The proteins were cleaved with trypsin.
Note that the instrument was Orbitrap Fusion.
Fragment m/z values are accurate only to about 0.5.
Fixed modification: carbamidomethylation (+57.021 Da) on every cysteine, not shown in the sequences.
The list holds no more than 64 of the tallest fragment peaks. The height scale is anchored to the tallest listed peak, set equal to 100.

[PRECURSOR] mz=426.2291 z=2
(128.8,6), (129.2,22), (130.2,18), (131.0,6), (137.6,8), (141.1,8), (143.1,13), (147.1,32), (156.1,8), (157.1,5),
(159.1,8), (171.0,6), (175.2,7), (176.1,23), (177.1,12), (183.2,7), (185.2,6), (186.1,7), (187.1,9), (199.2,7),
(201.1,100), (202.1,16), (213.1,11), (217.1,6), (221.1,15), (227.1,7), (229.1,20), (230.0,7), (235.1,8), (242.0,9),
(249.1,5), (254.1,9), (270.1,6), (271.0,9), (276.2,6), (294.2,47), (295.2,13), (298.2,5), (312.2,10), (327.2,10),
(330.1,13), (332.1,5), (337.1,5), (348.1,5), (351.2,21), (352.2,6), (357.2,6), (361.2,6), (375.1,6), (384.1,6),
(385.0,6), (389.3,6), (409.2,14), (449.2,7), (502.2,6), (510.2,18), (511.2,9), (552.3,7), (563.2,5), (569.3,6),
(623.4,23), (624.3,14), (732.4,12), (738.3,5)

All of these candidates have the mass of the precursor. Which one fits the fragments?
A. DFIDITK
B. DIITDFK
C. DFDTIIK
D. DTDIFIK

Answer: B, DIITDFK. The matched b and y ions number 3 for A, 7 for B, 2 for C and 3 for D.

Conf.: 99%
Peaks accounted for: a2 (201.1), y2 (294.2), y1 (147.1), y5 (623.4), y1-H2O (129.2), b2 (229.1), y4 (510.2), y3 (409.2), y5(2+) (312.2), y2-H2O (276.2)